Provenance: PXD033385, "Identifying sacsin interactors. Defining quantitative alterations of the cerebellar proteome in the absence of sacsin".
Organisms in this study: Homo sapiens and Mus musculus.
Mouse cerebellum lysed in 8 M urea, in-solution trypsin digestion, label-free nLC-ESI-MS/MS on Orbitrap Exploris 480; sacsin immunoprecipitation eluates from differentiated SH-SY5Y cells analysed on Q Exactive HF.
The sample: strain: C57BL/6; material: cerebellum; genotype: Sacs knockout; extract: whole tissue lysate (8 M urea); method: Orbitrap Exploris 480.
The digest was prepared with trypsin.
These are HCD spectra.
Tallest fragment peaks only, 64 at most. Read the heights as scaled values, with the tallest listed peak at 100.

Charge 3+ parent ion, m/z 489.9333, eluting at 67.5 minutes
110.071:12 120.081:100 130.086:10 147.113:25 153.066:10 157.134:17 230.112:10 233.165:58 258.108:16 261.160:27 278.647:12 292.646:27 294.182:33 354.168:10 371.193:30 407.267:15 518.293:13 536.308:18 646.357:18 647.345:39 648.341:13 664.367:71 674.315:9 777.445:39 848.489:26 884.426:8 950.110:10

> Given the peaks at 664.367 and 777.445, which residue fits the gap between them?
That is a gap of 113.078, so it matches leucine or isoleucine (L/I) (residue mass 113.084).

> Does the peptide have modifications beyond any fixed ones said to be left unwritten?
No modifications to list.

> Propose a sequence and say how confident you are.
FIGNSTAIQELFK (confidence 99%)

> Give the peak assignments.
m/z 120.081: imm. F
m/z 664.367: y5+
m/z 233.165: a2+
m/z 777.445: y6+
m/z 647.345: y5-NH3+
m/z 294.182: y2+
m/z 371.193: internal-IQE
m/z 261.160: b2+
m/z 848.489: y7+
m/z 147.113: y1+
m/z 536.308: y4+
m/z 646.357: y5-H2O+
m/z 258.108: internal-QE
m/z 407.267: y3+
m/z 518.293: y4-H2O+
m/z 130.086: y1-NH3+
m/z 230.112: internal-QE-CO
m/z 674.315: b7-NH3+

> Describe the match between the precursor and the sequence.
The calculated m/z equals 489.9329; accordingly, the error equals +0.8 ppm.

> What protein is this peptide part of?
Tubulin beta-3 chain (TUBB3, Q13509, Homo sapiens), residues 367 to 379; it is shared, with other genes numbering 8.

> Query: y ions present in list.
y1, y2, y3, y4, y5, y6 and y7.